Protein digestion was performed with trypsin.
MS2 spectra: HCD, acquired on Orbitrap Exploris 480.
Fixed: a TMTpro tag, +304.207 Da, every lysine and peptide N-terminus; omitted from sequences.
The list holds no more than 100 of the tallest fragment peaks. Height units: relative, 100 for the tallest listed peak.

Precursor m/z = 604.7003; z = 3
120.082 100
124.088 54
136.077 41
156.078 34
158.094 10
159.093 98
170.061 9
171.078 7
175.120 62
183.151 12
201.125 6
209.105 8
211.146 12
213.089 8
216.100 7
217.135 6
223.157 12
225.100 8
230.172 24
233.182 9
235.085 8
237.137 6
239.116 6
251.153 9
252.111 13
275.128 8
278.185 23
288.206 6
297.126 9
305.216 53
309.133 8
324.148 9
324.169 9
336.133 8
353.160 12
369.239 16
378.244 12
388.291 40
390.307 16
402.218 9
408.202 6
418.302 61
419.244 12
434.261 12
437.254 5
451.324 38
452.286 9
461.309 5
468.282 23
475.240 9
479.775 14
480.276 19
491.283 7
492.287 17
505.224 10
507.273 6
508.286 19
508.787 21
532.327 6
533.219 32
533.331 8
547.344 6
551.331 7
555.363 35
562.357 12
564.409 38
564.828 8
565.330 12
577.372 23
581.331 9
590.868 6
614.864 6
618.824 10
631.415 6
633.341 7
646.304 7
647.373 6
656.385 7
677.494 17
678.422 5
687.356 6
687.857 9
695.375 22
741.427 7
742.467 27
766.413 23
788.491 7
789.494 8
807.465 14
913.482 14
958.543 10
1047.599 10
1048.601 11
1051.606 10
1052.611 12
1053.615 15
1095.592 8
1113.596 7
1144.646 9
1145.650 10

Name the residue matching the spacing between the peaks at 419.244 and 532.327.
Measured gap 113.083 versus residue mass 113.084: a match to leucine or isoleucine (L/I).

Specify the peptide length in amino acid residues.
Number of residues: 13.

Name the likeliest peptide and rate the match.
IHISVSEPIIPFR
Est. probability: 99%
Runners-up: none in contention

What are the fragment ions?
120.082 -> immonium F; 158.094 -> y1-NH3; 175.120 -> y1; 278.185 -> b2^2; 305.216 -> whole tag; 369.239 -> b4-H2O^2; 378.244 -> b4^2; 390.307 -> a1; 402.218 -> y3-NH3; 418.302 -> b1; 419.244 -> y3; 437.254 -> int. HISV; 479.775 -> y8^2; 532.327 -> y4; 555.363 -> b2; 742.467 -> y6; 958.543 -> y8; 1052.611 -> b7-H2O; 1053.615 -> b7-H2O M+1; 1144.646 -> y10; 1145.650 -> y10 M+1

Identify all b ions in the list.
b1, b2 and b4.

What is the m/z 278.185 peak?
m/z 278.185 is assigned as b2^2, that is, the first 2 residues (IH), charge 2+.

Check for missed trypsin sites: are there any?
Zero.

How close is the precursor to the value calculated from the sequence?
The computed m/z is 604.6949; the error is therefore +8.9 ppm.